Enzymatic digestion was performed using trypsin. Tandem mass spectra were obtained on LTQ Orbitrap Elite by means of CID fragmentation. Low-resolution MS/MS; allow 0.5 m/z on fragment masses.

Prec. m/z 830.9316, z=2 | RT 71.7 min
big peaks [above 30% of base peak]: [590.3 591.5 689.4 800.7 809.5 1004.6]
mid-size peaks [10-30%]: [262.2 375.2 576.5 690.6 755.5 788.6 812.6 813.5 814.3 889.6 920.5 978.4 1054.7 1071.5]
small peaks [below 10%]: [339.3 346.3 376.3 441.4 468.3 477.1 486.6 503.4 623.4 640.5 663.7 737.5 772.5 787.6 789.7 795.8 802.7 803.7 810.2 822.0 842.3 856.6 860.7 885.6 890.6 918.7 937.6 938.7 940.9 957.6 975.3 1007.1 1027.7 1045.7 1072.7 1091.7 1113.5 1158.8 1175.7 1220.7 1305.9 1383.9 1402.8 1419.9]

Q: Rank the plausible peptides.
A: QLDEK[Carbamyl]DSLVSQLSR
Posterior probability: 90%

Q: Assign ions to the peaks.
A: 262.2 = y2, 339.3 = b3-18, 375.2 = y3, 376.3 = y3 iso1, 468.3 = b4-18, 503.4 = y4, 590.3 = y5, 591.5 = y5 iso1, 689.4 = y6, 755.5 = b6-17, 772.5 = b6, 802.7 = y7, 822.0 = parent-18^2, 842.3 = b7-17, 889.6 = y8, 890.6 = y8 iso1, 1004.6 = y9, 1071.5 = b9, 1072.7 = b9 iso1, 1175.7 = y10, 1402.8 = y12-17

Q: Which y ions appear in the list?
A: y2, y3, y4, y5, y6, y7, y8, y9 and y10.

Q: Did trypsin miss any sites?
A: No site was missed.